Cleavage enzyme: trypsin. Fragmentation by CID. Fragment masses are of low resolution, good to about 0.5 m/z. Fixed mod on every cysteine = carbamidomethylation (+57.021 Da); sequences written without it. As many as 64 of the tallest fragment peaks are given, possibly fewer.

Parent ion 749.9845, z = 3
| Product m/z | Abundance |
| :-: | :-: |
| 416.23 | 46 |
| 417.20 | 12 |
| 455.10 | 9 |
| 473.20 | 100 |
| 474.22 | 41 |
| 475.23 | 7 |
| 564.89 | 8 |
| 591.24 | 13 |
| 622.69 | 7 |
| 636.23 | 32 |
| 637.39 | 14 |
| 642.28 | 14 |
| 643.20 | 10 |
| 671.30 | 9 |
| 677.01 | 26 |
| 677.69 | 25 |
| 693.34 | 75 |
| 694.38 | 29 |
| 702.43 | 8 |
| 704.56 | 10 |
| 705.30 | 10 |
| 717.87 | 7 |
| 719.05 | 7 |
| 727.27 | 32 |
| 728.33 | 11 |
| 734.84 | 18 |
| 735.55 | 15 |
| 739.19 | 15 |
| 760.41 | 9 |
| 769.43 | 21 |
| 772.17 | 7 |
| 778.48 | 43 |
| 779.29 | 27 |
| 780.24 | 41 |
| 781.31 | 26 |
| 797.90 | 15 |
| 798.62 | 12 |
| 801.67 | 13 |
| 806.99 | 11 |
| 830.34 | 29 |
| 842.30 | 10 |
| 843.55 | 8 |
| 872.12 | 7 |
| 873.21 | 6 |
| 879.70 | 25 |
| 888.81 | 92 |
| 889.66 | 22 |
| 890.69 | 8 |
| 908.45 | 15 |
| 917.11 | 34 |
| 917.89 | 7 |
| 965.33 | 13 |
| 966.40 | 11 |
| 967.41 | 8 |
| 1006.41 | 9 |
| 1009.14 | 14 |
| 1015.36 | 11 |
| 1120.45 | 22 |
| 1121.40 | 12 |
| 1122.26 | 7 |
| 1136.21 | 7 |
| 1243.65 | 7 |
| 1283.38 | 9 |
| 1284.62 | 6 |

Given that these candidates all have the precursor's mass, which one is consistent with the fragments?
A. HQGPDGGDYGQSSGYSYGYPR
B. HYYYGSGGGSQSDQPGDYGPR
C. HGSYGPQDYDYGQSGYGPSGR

HGSYGPQDYDYGQSGYGPSGR, option C.

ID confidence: 0.99
Labelled peaks: y4 at 416.23 | y5 at 473.20 | y5 M+1 at 474.22 | y11^2+ at 564.89 | y12^2+ at 622.69 | y6 at 636.23 | y6 M+1 at 637.39 | b11^2+ at 642.28 | y7 at 693.34 | y7 M+1 at 694.38 | b7 at 727.27 | b7 M+1 at 728.33 | b13^2+ at 734.84 | b14-H2O^2+ at 769.43 | b14^2+ at 778.48 | y8 at 780.24 | y8 M+1 at 781.31 | b15-H2O^2+ at 797.90 | b15^2+ at 806.99 | b8 at 842.30 | b16^2+ at 888.81 | y9 at 908.45 | b17^2+ at 917.11 | y10 or b18^2+ at 965.33 | b19^2+ at 1009.14 | b10 at 1120.45 | b10 M+1 at 1121.40 | y12 at 1243.65 | b11 at 1283.38